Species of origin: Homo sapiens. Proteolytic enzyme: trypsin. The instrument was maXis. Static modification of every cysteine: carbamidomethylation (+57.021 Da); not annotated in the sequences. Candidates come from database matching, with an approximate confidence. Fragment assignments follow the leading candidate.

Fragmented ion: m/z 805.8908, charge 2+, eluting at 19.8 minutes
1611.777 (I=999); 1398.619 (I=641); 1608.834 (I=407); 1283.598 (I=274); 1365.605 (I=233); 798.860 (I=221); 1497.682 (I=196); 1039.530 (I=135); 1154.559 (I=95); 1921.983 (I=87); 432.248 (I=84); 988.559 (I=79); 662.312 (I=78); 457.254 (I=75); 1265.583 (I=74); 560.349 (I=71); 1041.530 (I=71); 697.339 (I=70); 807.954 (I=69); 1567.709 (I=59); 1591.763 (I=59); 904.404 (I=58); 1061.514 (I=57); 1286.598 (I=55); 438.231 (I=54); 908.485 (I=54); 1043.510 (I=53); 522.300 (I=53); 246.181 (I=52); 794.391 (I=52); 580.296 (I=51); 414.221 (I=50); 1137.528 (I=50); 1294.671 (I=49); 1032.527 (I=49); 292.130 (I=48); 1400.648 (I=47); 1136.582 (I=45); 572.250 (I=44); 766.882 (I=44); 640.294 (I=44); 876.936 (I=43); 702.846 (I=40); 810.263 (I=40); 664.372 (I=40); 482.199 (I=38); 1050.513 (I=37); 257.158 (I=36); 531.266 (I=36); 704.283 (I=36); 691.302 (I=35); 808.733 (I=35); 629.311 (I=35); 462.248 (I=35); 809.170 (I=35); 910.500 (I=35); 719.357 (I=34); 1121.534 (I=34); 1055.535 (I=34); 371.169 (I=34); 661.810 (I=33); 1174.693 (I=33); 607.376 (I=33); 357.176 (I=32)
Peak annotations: 246.181 -> y2; 432.248 -> y4; 560.349 -> y5; 908.485 -> y8; 1039.530 -> y9; 1154.559 -> y10; 1283.598 -> y11; 1398.619 -> y12; 1497.682 -> y13; 572.250 -> b5; 1365.605 -> b12; 1137.528 -> y10-NH3; 1265.583 -> y11-H2O; 691.302 -> y12-NH3++
Possible identities:
  LVDEDMNSFKADVK, secure, 99%
Backbone bonds with an ion: 9 of 13 | Protein: Inter-alpha-trypsin inhibitor heavy chain H3 (ITIH3, Q06033) | Location: 507-520 | Species: Homo sapiens | Order not shown by the fragments: N7-F9, A11-D12, V13-K14